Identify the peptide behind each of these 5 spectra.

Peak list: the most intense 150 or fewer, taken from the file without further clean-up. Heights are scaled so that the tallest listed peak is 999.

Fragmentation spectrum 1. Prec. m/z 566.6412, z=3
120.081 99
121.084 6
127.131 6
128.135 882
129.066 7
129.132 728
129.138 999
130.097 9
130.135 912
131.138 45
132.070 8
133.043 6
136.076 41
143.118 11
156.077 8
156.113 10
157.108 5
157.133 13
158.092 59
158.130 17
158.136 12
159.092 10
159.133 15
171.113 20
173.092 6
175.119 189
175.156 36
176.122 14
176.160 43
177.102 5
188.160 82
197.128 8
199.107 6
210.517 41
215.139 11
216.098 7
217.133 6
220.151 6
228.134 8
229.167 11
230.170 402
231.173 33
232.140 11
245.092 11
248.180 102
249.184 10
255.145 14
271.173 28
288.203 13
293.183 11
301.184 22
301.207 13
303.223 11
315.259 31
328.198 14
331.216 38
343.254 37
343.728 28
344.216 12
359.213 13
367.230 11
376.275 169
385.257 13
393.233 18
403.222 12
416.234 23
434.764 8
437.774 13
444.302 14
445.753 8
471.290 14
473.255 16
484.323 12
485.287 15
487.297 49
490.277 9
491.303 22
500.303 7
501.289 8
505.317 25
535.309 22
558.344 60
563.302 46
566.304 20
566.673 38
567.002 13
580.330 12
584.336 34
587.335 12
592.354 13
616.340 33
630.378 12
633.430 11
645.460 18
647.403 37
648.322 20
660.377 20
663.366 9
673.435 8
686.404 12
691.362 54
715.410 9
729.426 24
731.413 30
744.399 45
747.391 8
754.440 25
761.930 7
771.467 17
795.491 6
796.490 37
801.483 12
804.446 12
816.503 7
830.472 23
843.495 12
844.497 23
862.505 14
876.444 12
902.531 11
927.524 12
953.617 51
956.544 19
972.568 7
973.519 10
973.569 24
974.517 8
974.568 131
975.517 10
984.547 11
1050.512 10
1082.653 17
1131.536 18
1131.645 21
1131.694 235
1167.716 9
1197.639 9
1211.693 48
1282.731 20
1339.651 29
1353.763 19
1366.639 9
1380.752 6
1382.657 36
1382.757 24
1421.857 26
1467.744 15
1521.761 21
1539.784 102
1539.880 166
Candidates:
1. [TMT6plex]-EGFQIMDRDK[TMT6plex] isolated at M+1, good, 95%
Bond coverage: 8 of 9
Explained peaks: 120.08: Imm-F | 121.08: Imm-F iso1 | 127.13: reporter | 128.14: reporter | 129.13: reporter | 129.14: reporter | 130.14: reporter | 131.14: reporter | 230.17: intact tag | 231.17: intact tag iso1 | 331.22: a1+ | 359.21: b1+ | 376.28: y1+ | 416.23: b2+ | 491.30: y2+ | 535.31: a3+ | 563.30: b3+ | 566.30: precursor+++ | 630.38: y3-NH3+ | 647.40: y3+ | 663.37: a4+ | 691.36: b4+ | 804.45: b5+ | 876.44: y5-NH3+ | 1050.51: b7+

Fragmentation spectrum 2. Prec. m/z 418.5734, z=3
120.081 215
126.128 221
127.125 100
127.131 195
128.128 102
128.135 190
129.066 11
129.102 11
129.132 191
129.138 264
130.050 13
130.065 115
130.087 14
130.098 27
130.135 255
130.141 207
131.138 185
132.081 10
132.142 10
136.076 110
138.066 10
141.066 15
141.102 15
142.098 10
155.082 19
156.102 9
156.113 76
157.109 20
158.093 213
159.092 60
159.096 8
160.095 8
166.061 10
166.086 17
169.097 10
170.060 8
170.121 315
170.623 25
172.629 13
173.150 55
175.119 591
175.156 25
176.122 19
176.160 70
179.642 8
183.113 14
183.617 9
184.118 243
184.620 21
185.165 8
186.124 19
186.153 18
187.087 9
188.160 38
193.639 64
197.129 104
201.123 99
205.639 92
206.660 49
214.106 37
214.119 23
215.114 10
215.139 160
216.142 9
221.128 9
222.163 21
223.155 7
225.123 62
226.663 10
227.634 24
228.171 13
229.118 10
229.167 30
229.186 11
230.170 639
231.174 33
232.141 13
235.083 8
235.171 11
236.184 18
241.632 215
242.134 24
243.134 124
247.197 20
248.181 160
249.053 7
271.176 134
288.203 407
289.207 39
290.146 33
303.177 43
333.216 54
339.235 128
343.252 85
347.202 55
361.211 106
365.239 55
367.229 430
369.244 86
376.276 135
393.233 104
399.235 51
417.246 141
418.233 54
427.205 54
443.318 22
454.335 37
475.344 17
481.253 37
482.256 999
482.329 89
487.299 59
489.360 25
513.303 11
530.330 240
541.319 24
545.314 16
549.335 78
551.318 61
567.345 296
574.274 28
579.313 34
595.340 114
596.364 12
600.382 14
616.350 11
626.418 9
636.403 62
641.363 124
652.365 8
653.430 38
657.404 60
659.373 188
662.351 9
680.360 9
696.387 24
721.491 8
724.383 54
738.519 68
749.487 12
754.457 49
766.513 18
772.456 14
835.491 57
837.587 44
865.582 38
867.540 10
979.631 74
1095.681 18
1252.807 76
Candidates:
1. [TMT6plex]-HDLELEIR, firm, 99%
Error: +0.4 ppm
Bond coverage: 6 of 7
Explained peaks: 126.13: reporter | 127.13: reporter | 127.13: reporter | 128.13: reporter | 128.14: reporter | 129.13: reporter | 129.14: reporter | 130.14: reporter | 130.14: reporter | 131.14: reporter | 132.14: reporter iso1 | 157.11: y1-H2O+ | 158.09: y1-NH3+ | 159.10: y1-NH3+ iso1 | 175.12: y1+ | 176.12: y1+ iso1 | 184.12: b1++ | 184.62: b1++ iso1 | 201.12: internal DL-CO | 215.14: internal LE-CO | 216.14: internal LE-CO iso1 | 225.12: internal LE-H2O | 229.12: internal DL | 230.17: intact tag | 231.17: intact tag iso1 | 241.63: b2++ | 242.13: b2++ iso1 | 243.13: internal LE | 271.18: y2-NH3+ | 288.20: y2+ | 289.21: y2+ iso1 | 339.24: a1+ | 367.23: b1+ | 399.24: y3-H2O+ | 482.26: b2+ | 513.30: y4-NH3+ | 530.33: y4+ | 567.35: a3+ | 595.34: b3+ | 641.36: y5-H2O+ | 659.37: y5+ | 696.39: a4+ | 724.38: b4+ | 772.46: y6+

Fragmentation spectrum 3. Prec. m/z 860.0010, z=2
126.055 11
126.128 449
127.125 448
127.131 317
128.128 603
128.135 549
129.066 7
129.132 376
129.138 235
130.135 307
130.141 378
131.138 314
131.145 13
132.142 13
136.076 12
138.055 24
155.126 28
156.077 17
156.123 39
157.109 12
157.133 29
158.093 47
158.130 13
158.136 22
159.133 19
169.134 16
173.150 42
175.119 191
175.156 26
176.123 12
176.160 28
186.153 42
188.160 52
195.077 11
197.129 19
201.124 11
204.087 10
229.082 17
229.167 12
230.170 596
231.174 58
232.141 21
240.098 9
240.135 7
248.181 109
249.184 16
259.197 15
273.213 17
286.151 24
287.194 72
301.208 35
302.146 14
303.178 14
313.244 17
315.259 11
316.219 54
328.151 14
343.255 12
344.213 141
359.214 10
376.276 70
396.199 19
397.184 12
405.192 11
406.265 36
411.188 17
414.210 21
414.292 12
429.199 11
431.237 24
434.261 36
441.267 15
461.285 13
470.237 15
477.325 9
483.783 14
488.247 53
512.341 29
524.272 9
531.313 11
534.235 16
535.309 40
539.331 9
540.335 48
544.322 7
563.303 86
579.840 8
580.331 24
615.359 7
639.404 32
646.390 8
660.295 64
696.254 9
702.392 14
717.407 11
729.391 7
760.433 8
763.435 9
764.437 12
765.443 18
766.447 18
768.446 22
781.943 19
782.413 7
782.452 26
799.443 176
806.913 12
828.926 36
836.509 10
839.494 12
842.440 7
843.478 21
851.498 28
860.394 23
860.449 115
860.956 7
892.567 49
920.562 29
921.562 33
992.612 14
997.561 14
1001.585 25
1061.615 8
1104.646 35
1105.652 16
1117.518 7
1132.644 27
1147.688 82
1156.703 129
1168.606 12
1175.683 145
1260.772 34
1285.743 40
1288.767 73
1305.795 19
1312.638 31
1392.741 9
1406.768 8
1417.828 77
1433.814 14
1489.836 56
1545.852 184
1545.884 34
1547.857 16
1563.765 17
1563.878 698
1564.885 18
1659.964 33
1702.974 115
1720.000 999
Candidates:
1. [TMT6plex]-GFEK[TMT6plex]PSAIQQR, firm, 99%
Error: -0.4 ppm
Bond coverage: 10 of 10
Explained peaks: 126.13: reporter | 127.13: reporter | 127.13: reporter | 128.13: reporter | 128.14: reporter | 129.13: reporter | 129.14: reporter | 130.14: reporter | 130.14: reporter | 131.14: reporter | 131.15: reporter | 132.14: reporter iso1 | 157.11: y1-H2O+ | 158.09: y1-NH3+ | 175.12: y1+ | 176.12: y1+ iso1 | 230.17: intact tag | 231.17: intact tag iso1 | 259.20: a1+ | 286.15: y2-NH3+ | 287.19: b1+ | 303.18: y2+ | 406.27: a2+ | 414.21: y3-NH3+ | 431.24: y3+ | 434.26: b2+ | 535.31: a3+ | 544.32: y4+ | 563.30: b3+ | 615.36: y5+ | 702.39: y6+ | 764.44: b10-NH3++ | 782.41: y7-NH3+ | 799.44: y7+ | 892.57: a4+ | 920.56: b4+ | 921.56: b4+ iso1 | 1104.65: b6+ | 1105.65: b6+ iso1 | 1147.69: a7+ | 1156.70: y8+ | 1175.68: b7+ | 1260.77: a8+ | 1285.74: y9+ | 1288.77: b8+

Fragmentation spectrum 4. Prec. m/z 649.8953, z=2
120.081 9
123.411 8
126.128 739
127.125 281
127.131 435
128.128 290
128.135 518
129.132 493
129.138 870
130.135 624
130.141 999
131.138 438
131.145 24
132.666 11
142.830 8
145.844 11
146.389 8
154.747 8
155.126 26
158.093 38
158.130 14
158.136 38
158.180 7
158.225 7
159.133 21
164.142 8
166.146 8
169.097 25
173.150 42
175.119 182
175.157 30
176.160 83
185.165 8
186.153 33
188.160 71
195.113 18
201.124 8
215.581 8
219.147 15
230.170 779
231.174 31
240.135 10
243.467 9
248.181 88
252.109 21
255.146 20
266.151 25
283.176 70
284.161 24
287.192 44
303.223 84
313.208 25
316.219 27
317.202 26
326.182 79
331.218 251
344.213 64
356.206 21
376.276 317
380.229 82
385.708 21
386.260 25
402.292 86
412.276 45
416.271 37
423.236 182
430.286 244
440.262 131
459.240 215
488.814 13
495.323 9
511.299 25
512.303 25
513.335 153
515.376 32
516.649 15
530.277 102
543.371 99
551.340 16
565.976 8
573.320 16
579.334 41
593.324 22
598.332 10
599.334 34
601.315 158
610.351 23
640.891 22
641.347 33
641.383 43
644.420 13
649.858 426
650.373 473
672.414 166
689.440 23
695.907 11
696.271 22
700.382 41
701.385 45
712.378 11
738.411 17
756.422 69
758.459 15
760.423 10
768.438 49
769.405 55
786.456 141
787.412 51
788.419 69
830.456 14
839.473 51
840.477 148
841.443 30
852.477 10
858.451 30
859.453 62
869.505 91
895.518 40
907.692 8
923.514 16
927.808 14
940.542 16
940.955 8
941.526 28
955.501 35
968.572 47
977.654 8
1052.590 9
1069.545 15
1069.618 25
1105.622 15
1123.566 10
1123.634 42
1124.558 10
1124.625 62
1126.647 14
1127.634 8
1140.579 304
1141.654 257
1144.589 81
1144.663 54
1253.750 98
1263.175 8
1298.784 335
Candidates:
1. [TMT6plex]-TVIENHK[TMT6plex], firm, 99%
Error: +0.1 ppm
Bond coverage: 6 of 6
Explained peaks: 126.13: reporter | 127.13: reporter | 127.13: reporter | 128.13: reporter | 128.14: reporter | 129.13: reporter | 129.14: reporter | 130.14: reporter | 130.14: reporter | 131.14: reporter | 131.15: reporter | 230.17: intact tag | 231.17: intact tag iso1 | 303.22: a1+ | 331.22: b1+ | 376.28: y1+ | 402.29: a2+ | 412.28: b2-H2O+ | 430.29: b2+ | 495.32: y2-H2O+ | 513.34: y2+ | 515.38: a3+ | 543.37: b3+ | 610.35: y3-NH3+ | 640.89: precursor-H2O++ | 641.38: precursor-NH3++ | 644.42: a4+ | 672.41: b4+ | 738.41: y4-H2O+ | 756.42: y4+ | 758.46: a5+ | 786.46: b5+ | 852.48: y5-NH3+ | 869.51: y5+ | 895.52: a6+ | 923.51: b6+ | 968.57: y6+ | 1298.78: precursor+

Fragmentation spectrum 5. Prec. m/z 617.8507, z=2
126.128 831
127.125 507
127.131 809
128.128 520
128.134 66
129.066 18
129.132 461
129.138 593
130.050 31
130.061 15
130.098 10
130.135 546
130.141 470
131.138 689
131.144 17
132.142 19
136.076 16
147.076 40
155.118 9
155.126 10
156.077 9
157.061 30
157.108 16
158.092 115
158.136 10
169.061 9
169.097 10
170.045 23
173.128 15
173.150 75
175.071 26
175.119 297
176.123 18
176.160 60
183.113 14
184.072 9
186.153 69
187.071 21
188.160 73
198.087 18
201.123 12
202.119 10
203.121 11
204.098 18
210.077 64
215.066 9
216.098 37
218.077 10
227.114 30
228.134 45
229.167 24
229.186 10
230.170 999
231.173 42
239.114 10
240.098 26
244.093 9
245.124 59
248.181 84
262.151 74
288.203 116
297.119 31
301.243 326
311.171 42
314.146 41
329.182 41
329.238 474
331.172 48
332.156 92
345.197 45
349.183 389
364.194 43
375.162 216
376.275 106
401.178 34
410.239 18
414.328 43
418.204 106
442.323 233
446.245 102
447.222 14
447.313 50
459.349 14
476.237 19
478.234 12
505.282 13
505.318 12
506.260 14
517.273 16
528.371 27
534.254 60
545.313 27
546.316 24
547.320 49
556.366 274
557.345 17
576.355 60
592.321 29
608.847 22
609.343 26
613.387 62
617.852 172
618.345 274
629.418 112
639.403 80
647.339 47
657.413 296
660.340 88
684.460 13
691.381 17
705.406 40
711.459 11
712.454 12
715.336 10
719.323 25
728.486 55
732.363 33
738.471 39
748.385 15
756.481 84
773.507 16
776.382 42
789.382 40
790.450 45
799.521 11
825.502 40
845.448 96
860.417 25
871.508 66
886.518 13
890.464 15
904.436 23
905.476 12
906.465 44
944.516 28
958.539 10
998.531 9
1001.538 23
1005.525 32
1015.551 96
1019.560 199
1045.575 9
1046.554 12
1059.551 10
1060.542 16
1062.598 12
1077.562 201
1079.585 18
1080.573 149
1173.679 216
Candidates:
1. [TMT6plex]-VINTVESSR isolated at M+1, good, 90%
Bond coverage: 8 of 8
Explained peaks: 126.13: reporter | 127.13: reporter | 127.13: reporter | 128.13: reporter | 128.13: reporter | 129.13: reporter | 129.14: reporter | 130.14: reporter | 130.14: reporter | 131.14: reporter | 131.14: reporter | 132.14: reporter iso1 | 157.11: y1-H2O+ | 158.09: y1-NH3+ | 175.12: y1+ | 176.12: y1+ iso1 | 230.17: intact tag | 231.17: intact tag iso1 | 245.12: y2-NH3+ | 262.15: y2+ | 301.24: a1+ | 311.17: internal INT-H2O | 329.18: internal INT | 329.24: b1+ | 331.17: y3-H2O+ | 332.16: y3-NH3+ | 349.18: y3+ | 414.33: a2+ | 442.32: b2+ | 528.37: a3+ | 556.37: b3+ | 629.42: a4+ | 639.40: b4-H2O+ | 657.41: b4+ | 728.49: a5+ | 738.47: b5-H2O+ | 756.48: b5+ | 905.48: y8+

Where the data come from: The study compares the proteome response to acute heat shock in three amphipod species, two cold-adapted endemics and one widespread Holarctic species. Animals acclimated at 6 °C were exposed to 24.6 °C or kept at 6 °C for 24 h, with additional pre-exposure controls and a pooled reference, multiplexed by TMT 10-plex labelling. Protein digestion was performed with trypsin. Which instrument? Q Exactive. Charge deconvolution was applied to those fragments whose charge was readable.